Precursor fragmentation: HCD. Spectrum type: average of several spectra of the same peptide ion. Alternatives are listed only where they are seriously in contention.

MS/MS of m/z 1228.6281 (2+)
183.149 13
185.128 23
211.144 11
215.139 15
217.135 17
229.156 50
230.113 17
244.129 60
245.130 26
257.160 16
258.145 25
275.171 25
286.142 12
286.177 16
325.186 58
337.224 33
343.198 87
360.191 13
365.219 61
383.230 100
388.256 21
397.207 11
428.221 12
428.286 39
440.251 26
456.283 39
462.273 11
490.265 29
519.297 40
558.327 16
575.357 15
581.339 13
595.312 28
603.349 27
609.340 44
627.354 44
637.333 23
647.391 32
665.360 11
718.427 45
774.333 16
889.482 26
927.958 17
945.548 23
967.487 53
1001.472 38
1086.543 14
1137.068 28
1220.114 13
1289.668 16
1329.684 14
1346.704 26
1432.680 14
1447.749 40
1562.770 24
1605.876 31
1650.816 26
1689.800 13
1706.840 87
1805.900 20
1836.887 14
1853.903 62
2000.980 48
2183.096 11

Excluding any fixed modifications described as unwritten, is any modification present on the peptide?
No, none to report.

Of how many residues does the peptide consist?
The peptide has 23 residues.

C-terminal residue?
Lysine, i.e. K.

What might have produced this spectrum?
AITGIFFGSDTGNTENIAKMIQK - high

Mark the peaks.
b2	185.128
internal IT	215.139
internal MI-CO	217.135
internal MI	245.130
y2-H2O	257.160
y2-NH3	258.145
y2	275.171
b3	286.177
b4-H2O	325.186
b4	343.198
y3	388.256
a5	428.286
b5	456.283
y4	519.297
a6	575.357
b6	603.349
y5	647.391
y6	718.427
y8	945.548
precursor-NH3^2	1220.114
y11	1289.668
y12-NH3	1329.684
y12	1346.704
y13	1447.749
y14	1562.770
y16-NH3	1689.800
y16	1706.840
y17-NH3	1836.887
y17	1853.903
y18	2000.980

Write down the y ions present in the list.
y2, y3, y4, y5, y6, y8, y11, y12, y13, y14, y16, y17 and y18.

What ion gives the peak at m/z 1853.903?
m/z 1853.903 represents y17, namely the last 17 residues (FGSDTGNTENIAKMIQK), charge 1+.

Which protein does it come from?
Flavodoxin 1 (fldA, P61949), residues 2 to 24.

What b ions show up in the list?
b2, b3, b4, b5 and b6.